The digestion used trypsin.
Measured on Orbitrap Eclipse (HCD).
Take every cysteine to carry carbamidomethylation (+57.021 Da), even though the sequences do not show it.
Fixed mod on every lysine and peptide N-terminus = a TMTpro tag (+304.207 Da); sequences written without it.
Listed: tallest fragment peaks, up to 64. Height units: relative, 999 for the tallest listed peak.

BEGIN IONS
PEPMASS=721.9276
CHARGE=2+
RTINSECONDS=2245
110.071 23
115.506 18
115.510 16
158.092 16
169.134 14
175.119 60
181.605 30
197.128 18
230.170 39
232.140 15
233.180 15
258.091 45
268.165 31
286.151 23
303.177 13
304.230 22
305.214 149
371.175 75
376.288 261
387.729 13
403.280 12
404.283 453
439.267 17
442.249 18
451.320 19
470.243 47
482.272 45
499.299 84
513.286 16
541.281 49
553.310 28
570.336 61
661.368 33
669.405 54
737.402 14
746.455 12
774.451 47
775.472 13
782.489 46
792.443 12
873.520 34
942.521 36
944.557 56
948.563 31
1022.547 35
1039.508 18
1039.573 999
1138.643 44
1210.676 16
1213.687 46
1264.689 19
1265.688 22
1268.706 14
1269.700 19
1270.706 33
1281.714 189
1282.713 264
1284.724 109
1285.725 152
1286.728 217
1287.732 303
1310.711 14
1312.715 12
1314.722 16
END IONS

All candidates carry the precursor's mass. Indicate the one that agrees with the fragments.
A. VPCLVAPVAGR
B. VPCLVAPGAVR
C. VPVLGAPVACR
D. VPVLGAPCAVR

It's A: VPCLVAPVAGR.

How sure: secure
Identified fragments:
* 175.119 = y1
* 232.140 = y2
* 303.177 = y3
* 499.299 = y5
* 570.336 = y6
* 669.405 = y7
* 782.489 = y8
* 942.521 = y9
* 1039.573 = y10
* 404.283 = b1
* 661.368 = b3
* 774.451 = b4
* 873.520 = b5
* 944.557 = b6
* 158.092 = y1-NH3
* 286.151 = y3-NH3
* 482.272 = y5-NH3
* 553.310 = y6-NH3
* 1022.547 = y10-NH3
* 376.288 = a1
* 746.455 = a4
* 169.134 = PV-CO internal
* 197.128 = PV internal
* 258.091 = PC internal
* 268.165 = VAP internal
* 371.175 = PCL internal
* 470.243 = PCLV internal
* 541.281 = PCLVA internal
* 305.214 = tag ion